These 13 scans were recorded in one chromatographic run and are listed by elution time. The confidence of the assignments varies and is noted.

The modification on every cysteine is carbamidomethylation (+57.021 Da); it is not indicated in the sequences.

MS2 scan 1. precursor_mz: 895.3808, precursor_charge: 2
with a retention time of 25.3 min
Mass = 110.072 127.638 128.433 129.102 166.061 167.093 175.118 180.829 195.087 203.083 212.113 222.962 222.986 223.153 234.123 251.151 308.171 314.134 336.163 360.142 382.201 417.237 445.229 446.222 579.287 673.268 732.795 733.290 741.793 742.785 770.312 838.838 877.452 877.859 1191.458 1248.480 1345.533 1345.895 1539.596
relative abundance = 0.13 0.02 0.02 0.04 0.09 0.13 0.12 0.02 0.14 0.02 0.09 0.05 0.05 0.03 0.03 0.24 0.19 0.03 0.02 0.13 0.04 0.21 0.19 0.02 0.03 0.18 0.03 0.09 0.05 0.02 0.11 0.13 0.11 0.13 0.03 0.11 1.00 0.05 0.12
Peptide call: LHGHPGCCYETAMTR, 0.99
Molecular formula: C73H112N24O23S3 | Share of listed intensity explained: 77% | Cleavages seen: 8 of 14 | Protein match: Peroxisomal carnitine O-octanoyltransferase (CROT, Q9UKG9)
Fragment annotation: 1345.533 (y11), 251.151 (b2), 417.237 (a4), 445.229 (b4), 308.171 (b3), 673.268 (y11^2), 195.087 (internal HG), 167.093 (internal HG-CO), 838.838 (y14^2), 110.072 (immonium H), 1539.596 (y13), 175.118 (y1), 770.312 (y13^2), 1248.480 (y10), 733.290 (y12-NH3^2), 741.793 (y12^2), 1191.458 (y9), 223.153 (a2), 732.795 (y12-H2O^2), 579.287 (y5), 203.083 (internal AM)

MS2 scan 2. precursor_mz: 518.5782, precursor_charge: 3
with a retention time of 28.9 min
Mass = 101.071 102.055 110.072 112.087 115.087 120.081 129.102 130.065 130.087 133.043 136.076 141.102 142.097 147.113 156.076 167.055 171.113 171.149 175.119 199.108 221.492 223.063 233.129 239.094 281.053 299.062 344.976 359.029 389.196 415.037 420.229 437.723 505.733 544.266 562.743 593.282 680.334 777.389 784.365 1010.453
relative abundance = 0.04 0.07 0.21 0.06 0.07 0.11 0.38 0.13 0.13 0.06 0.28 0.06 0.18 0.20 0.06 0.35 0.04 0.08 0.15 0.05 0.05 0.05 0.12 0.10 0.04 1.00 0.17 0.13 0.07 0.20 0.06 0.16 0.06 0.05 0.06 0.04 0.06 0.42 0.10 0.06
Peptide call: (ac)-VCKNPESNYCLK, 0.90
Molecular formula: C65H104N18O22S2 | Share of listed intensity explained: 25% | Cleavages seen: 4 of 11 | Protein match: All-trans-retinol dehydrogenase [NAD(+)] ADH1B (ADH1B, P00325)
Fragment annotation: 129.102 (y1-H2O), 136.076 (immonium Y), 147.113 (y1), 130.087 (y1-NH3), 784.365 (y6), 102.055 (immonium E), 133.043 (immonium C(cam)), 505.733 (y8^2), 420.229 (y3), 1010.453 (y8)

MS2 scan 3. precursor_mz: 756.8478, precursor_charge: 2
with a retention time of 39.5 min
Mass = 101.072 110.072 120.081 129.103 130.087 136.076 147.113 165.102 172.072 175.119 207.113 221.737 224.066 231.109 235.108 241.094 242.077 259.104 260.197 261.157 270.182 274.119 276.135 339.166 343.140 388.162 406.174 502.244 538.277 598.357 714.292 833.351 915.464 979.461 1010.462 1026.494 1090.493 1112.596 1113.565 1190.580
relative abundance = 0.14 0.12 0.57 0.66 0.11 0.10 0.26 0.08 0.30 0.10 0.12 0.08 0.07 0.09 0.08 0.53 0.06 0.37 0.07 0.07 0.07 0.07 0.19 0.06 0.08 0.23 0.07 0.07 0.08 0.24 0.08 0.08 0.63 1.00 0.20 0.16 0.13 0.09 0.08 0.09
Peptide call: NGSFQPTNEM(ox)MLK, 0.60 or NGSFQPTNEMM(ox)LK, 0.35
Positional isomers that this scan does not fully resolve.
Protein match: Acyl-CoA-binding domain-containing protein 5 (ACBD5, Q5T8D3)
Fragment annotation (best match): 979.461 (y8), 129.103 (y1-H2O), 915.464 (y8-CH4SO), 120.081 (immonium F), 241.094 (b3-H2O), 259.104 (b3), 172.072 (b2), 147.113 (y1), 388.162 (b4-H2O), 276.135 (internal FQ), 101.072 (immonium Q), 1090.493 (y9-NH3), 207.113 (internal SF-CO), 130.087 (y1-NH3), 231.109 (a3), 235.108 (internal SF), 538.277 (y4), 406.174 (b4), 260.197 (y2), 242.077 (b3-NH3)

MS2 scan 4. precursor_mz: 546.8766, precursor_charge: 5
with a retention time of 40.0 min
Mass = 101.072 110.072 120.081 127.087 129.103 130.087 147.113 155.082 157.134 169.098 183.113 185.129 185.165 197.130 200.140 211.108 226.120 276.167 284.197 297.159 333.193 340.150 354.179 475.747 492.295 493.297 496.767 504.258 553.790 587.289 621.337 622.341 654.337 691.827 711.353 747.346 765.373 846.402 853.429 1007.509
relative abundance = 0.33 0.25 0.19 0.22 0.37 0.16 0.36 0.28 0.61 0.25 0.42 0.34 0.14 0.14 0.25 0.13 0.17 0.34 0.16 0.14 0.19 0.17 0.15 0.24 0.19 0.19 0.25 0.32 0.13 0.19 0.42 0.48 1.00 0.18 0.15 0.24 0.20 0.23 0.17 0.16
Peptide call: QVEVTVHKGDECQLVGPAQPSHWK isolated at M+1, 0.90
Molecular formula: C119H185N35O37S | Share of listed intensity explained: 56% | Cleavages seen: 8 of 23 | Protein match: Plectin (PLEC, Q15149)
Fragment annotation: 654.337 (y5), 129.103 (y1-H2O), 147.113 (y1), 101.072 (a1), 504.258 (y9^2), 155.082 (internal GP), 169.098 (internal PA), 110.072 (immonium H), 200.140 (a2), 475.747 (y8^2), 747.346 (b13-NH3^2), 127.087 (internal GP-CO), 765.373 (y6-NH3), 333.193 (y2), 691.827 (b12^2), 853.429 (y7), 226.120 (internal QP), 340.150 (b3-NH3), 130.087 (y1-NH3), 1007.509 (y9), 354.179 (internal GPAQ), 211.108 (b2-NH3), 553.790 (y10^2)

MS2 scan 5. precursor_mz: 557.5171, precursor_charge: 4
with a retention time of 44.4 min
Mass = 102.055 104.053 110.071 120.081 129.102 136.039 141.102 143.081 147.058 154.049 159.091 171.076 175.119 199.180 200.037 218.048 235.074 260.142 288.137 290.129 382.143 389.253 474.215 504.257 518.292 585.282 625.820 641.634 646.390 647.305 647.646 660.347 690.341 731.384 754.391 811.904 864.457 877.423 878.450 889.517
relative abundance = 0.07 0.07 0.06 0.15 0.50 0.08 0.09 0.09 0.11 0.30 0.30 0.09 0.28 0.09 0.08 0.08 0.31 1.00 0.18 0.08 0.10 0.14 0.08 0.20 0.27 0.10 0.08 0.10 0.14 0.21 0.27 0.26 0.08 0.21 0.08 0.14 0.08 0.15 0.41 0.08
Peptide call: (carb)-MLWMDKEKEESMKETLR, 0.99
Molecular formula: C94H155N25O31S3 | Share of listed intensity explained: 53% | Cleavages seen: 11 of 16
Fragment annotation: 260.142 (a2), 159.091 (immonium W), 175.119 (y1), 518.292 (y4), 647.646 (y15^3 M+1), 647.305 (y15^3), 288.137 (b2), 877.423 (y14^2), 811.904 (y13^2), 389.253 (y3), 646.390 (y5), 147.058 (a1), 585.282 (y14^3), 754.391 (y12^2), 864.457 (y7), 690.341 (y11^2), 625.820 (y10^2), 474.215 (b3), 104.053 (immonium M), 102.055 (immonium E)

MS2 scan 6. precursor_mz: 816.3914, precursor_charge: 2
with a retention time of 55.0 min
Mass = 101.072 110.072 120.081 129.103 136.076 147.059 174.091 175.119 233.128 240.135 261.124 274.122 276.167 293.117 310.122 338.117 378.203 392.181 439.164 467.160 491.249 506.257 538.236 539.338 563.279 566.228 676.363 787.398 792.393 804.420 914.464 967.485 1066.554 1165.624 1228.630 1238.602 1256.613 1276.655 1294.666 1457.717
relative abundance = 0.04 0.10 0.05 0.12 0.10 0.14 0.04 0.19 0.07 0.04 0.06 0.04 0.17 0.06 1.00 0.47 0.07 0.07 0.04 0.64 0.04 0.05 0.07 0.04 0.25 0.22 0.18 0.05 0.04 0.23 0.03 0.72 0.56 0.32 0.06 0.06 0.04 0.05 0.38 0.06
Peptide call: (carb)-MYEVVYQIGTETR, 0.99
Molecular formula: C71H110N18O24S | Share of listed intensity explained: 87% | Cleavages seen: 11 of 12 | Protein match: Prenylcysteine oxidase 1 (PCYOX1, Q9UHG3)
Fragment annotation: 310.122 (a2), 967.485 (y8), 467.160 (b3), 1066.554 (y9), 338.117 (b2), 1294.666 (y11), 1165.624 (y10), 563.279 (y5), 804.420 (y7), 566.228 (b4), 175.119 (y1), 676.363 (y6), 276.167 (y2), 147.059 (a1), 136.076 (immonium Y), 392.181 (internal YEV), 538.236 (a4), 1457.717 (y12), 506.257 (y4), 787.398 (y7-NH3), 1276.655 (y11-H2O), 439.164 (a3), 101.072 (immonium Q), 491.249 (internal YEVV)

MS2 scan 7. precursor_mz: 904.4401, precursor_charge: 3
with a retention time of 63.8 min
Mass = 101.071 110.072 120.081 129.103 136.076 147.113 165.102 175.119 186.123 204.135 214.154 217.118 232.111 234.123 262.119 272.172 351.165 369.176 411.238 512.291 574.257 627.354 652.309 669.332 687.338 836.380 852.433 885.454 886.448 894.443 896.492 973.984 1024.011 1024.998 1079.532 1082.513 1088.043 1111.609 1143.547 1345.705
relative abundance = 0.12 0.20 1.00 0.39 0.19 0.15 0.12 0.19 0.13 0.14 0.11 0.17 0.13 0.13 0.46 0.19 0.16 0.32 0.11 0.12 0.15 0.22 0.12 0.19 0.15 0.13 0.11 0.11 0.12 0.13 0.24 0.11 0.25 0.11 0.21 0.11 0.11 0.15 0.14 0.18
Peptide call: FNFQQTNEDELSFSKGDVIHVTR, 0.90
Molecular formula: C119H179N33O40 | Share of listed intensity explained: 49% | Cleavages seen: 8 of 22 | Protein match: Rho guanine nucleotide exchange factor 7 (ARHGEF7, Q14155)
Fragment annotation: 120.081 (immonium F), 262.119 (b2), 1024.011 (y18^2), 896.492 (y8), 1079.532 (y19-NH3^2), 110.072 (immonium H), 175.119 (y1), 1345.705 (y12), 1111.609 (y10), 1143.547 (y20-NH3^2), 234.123 (a2), 186.123 (internal KG), 512.291 (y4), 101.071 (immonium Q), 1088.043 (y19^2), 411.238 (y7-H2O^2)

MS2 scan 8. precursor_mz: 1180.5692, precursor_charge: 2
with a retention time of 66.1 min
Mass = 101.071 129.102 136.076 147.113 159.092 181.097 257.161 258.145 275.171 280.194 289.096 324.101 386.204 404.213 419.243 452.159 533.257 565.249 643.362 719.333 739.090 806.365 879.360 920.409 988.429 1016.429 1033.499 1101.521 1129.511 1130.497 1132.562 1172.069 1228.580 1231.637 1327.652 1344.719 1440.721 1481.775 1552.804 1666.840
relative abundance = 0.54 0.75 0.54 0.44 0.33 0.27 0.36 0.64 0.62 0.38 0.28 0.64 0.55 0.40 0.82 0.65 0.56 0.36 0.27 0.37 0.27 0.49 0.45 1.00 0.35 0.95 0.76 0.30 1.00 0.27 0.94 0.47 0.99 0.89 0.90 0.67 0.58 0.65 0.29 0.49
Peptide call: YCQLENAHLVVINSWEEQK, 0.99
Molecular formula: C104H158N28O33S | Share of listed intensity explained: 90% | Cleavages seen: 17 of 18 | Protein match: Asialoglycoprotein receptor 2 (ASGR2, P07307)
Fragment annotation: 920.409 (y7), 1129.511 (b9), 1228.580 (b10), 1016.429 (b8), 1132.562 (y9), 1327.652 (b11), 1231.637 (y10), 1033.499 (y8), 129.102 (y1-H2O), 1344.719 (y11), 452.159 (b3), 1481.775 (y12), 258.145 (y2-NH3), 324.101 (b2), 275.171 (y2), 1440.721 (b12), 533.257 (y4), 386.204 (y3-H2O), 101.071 (immonium Q), 136.076 (immonium Y), 806.365 (y6), 1666.840 (y14), 1172.069 (prec-NH3^2), 879.360 (b7), 147.113 (y1), 404.213 (y3), 719.333 (y5), 565.249 (b4), 257.161 (y2-H2O), 988.429 (a8), 159.092 (immonium W), 1101.521 (a9), 1552.804 (y13), 289.096 (internal CQ)

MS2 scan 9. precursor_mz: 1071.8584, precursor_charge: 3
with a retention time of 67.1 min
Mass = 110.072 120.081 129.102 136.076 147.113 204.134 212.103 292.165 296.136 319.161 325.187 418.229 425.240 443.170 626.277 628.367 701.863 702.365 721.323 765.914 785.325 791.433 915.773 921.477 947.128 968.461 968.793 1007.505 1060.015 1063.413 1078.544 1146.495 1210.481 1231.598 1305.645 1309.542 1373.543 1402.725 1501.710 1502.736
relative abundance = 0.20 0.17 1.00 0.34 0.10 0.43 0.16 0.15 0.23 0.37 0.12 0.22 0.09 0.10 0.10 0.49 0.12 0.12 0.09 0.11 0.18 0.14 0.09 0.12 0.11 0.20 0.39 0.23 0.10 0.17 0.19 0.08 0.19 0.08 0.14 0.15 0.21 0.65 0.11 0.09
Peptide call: GLRGTHMENVYDFYKPNLASEYPIVDGK, 0.90
Molecular formula: C145H217N37O44S | Share of listed intensity explained: 69% | Cleavages seen: 11 of 27 | Protein match: Hydroxymethylglutaryl-CoA synthase, mitochondrial (HMGCS2, P54868)
Fragment annotation: 129.102 (y1-H2O), 1402.725 (y13), 628.367 (y6), 204.134 (y2), 319.161 (y3), 136.076 (immonium Y), 296.136 (internal GTH), 1007.505 (y9), 418.229 (y4), 110.072 (immonium H), 1078.544 (y10), 120.081 (immonium F), 212.103 (internal PN), 292.165 (internal YK), 791.433 (y7), 325.187 (internal PNL), 702.365 (y13^2 M+1), 701.863 (y13^2), 765.914 (y14^2), 147.113 (y1), 1060.015 (y18^2), 425.240 (internal PIVD)

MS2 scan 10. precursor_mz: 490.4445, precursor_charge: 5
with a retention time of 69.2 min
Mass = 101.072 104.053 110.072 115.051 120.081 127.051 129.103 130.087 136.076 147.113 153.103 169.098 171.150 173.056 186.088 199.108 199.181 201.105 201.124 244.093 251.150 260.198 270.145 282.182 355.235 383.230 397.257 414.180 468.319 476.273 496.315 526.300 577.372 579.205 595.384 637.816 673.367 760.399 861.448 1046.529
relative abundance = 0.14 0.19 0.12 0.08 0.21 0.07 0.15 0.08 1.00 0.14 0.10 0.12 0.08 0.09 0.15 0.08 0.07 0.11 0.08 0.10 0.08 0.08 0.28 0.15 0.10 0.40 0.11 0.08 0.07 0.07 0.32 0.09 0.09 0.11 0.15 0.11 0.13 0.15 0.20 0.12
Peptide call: TPALIVYGDQDPMGQTSFEHLK isolated at M+1, 0.90
Molecular formula: C109H167N27O35S | Share of listed intensity explained: 87% | Cleavages seen: 14 of 21 | Protein match: Putative protein-lysine deacylase ABHD14B (ABHD14B, Q96IU4)
Fragment annotation: 136.076 (immonium Y), 383.230 (b4), 496.315 (b5), 270.145 (b3), 120.081 (immonium F), 861.448 (y7), 104.053 (immonium M), 760.399 (y6), 129.103 (y1-H2O), 595.384 (b6), 186.088 (internal GQ), 282.182 (internal PAL), 147.113 (y1), 101.072 (immonium Q), 673.367 (y5), 110.072 (immonium H), 1046.529 (y9), 169.098 (internal PA), 637.816 (y11^2), 397.257 (y3), 244.093 (internal DQ), 355.235 (a4), 577.372 (b6-H2O), 173.056 (internal GD), 526.300 (y4), 414.180 (internal FEH), 260.198 (y2), 130.087 (y1-NH3), 199.108 (b2), 251.150 (internal HL), 468.319 (a5)

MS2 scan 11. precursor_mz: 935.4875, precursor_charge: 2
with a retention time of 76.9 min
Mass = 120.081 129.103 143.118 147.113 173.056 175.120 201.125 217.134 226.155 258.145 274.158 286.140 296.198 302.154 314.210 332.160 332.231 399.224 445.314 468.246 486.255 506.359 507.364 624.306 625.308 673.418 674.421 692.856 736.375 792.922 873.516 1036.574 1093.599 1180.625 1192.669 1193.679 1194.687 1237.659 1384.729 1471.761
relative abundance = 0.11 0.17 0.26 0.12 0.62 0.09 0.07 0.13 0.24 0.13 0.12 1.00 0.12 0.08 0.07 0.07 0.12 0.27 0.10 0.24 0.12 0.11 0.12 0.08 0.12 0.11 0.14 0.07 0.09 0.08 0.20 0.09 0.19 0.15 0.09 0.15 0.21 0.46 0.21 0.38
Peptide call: (carb)-EIISFGSGYGGNSLLGKK, 0.99
Molecular formula: C83H132N22O27 | Share of listed intensity explained: 71% | Cleavages seen: 12 of 17
Fragment annotation: 286.140 (b2), 173.056 (b1), 1237.659 (y13), 1471.761 (y15), 399.224 (b3), 468.246 (b4-H2O), 1384.729 (y14), 873.516 (y9), 1093.599 (y11), 129.103 (y1-H2O), 1180.625 (y12), 258.145 (a2), 147.113 (y1), 486.255 (b4), 296.198 (internal IIS-H2O), 332.231 (y3), 120.081 (immonium F), 445.314 (y4), 1036.574 (y10), 736.375 (y15^2), 792.922 (y16^2), 314.210 (internal IIS), 201.125 (internal IS), 692.856 (y14^2)

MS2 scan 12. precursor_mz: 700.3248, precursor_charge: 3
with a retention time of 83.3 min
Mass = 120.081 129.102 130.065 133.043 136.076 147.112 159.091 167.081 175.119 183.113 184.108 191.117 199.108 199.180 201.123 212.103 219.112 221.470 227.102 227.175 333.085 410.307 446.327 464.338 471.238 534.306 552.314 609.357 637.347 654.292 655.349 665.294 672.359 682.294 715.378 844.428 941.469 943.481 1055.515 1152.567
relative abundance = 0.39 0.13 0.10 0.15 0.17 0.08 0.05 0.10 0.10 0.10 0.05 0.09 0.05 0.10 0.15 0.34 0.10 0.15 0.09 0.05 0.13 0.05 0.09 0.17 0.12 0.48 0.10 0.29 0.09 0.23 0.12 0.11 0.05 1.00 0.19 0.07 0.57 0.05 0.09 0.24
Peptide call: EVCDGWSLPNPEYYTLR, 0.90
Molecular formula: C94H135N23O30S | Share of listed intensity explained: 38% | Cleavages seen: 6 of 16 | Protein match: Engulfment and cell motility protein 2 (ELMO2, Q96JJ3)
Fragment annotation: 941.469 (y7), 534.306 (y4-H2O), 1152.567 (y9), 715.378 (y5), 136.076 (immonium Y), 133.043 (immonium C(cam)), 201.123 (a2), 333.085 (internal CDG), 471.238 (y7^2), 175.119 (y1), 552.314 (y4), 1055.515 (y8), 159.091 (immonium W)

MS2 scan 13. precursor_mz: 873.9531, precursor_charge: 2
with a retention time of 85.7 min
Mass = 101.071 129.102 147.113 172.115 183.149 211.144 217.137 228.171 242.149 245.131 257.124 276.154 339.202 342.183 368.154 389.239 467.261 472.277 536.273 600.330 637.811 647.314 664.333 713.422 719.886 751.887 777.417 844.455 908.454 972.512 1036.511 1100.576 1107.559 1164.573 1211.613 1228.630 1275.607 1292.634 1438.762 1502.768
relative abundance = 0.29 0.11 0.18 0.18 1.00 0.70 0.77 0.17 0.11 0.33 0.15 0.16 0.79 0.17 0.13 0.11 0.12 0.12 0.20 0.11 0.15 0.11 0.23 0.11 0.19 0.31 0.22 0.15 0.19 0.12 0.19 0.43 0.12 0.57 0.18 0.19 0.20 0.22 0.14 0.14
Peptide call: MLPLQGAQMLQM(ox)LEK, 0.99
Molecular formula: C75H131N19O22S3 | Share of listed intensity explained: 92% | Cleavages seen: 13 of 14 | Protein match: Glycine N-acyltransferase (GLYAT, Q6IB77)
Fragment annotation: 183.149 (internal LP-CO), 339.202 (internal PLQ), 217.137 (a2), 211.144 (internal LP), 1164.573 (y10), 1100.576 (y10-CH4SO), 245.131 (b2), 751.887 (y13^2), 101.071 (immonium Q), 664.333 (y5), 1292.634 (y11), 777.417 (y6), 1275.607 (y11-NH3), 536.273 (y4), 908.454 (y7), 719.886 (y13-CH4SO^2), 1036.511 (y8), 1228.630 (y11-CH4SO), 147.113 (y1), 342.183 (b3), 276.154 (y2), 844.455 (y7-CH4SO), 637.811 (y11-H2O^2), 257.124 (internal QGA), 1502.768 (y13), 1438.762 (y13-CH4SO), 472.277 (y4-CH4SO), 1107.559 (y9), 467.261 (internal PLQGA), 972.512 (y8-CH4SO), 713.422 (y6-CH4SO), 242.149 (internal LQ), 389.239 (y3), 129.102 (y1-H2O), 600.330 (y5-CH4SO)

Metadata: Organism(s): Homo sapiens. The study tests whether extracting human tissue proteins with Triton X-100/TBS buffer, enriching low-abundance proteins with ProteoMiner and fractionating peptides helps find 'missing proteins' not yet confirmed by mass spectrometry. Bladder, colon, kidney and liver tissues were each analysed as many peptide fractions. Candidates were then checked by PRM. Conditions of this sample: material: liver tissue; method: LC-MS/MS, Q Exactive HF. Cleaved with trypsin. The data were collected using HCD fragmentation.